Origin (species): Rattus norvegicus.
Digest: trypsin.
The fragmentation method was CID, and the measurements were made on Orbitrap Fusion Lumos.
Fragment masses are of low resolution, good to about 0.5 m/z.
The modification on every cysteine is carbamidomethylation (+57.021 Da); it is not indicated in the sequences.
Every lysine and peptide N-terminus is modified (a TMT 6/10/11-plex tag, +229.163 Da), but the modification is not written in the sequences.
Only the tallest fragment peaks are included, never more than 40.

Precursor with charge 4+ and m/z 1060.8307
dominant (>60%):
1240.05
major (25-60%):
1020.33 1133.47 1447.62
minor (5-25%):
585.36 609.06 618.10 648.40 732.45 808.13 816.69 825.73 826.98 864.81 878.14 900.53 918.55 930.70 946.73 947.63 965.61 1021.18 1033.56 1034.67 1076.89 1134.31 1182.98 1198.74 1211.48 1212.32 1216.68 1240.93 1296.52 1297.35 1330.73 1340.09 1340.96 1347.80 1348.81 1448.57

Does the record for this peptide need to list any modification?
No modifications to list.

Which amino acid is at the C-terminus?
K, that is, lysine.

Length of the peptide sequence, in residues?
32 residues long.

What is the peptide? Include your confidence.
ELLFSVDNSISQSIGGVILFHETLYQKDSQGK
Conf.: near certain, 99%

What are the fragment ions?
1240.05: y18(2+) | 1133.47: y15(2+) | 1020.33: y13(2+) | 1447.62: y22(2+) | 1296.52: y19(2+) | 946.73: y12(2+) | 1211.48: y17(2+) | 1340.09: y20(2+) | 1076.89: y14(2+) | 826.98: y18(3+) | 1347.80: b10 | 732.45: b4 | 1348.81: b10 M+1 | 808.13: y17(3+) | 918.55: b6 | 864.81: y19(3+) | 878.14: y11(2+) | 1033.56: b7 | 1182.98: y16(2+) | 585.36: b3 | 900.53: b6-18 | 648.40: y4 | 1034.67: b7 M+1 | 1216.68: b9-18

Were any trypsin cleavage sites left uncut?
Yes: after K27 (1 in all).

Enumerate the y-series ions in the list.
y4, y11, y12, y13, y14, y15, y16, y17, y18, y19, y20 and y22.

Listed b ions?
b3, b4, b6, b7 and b10.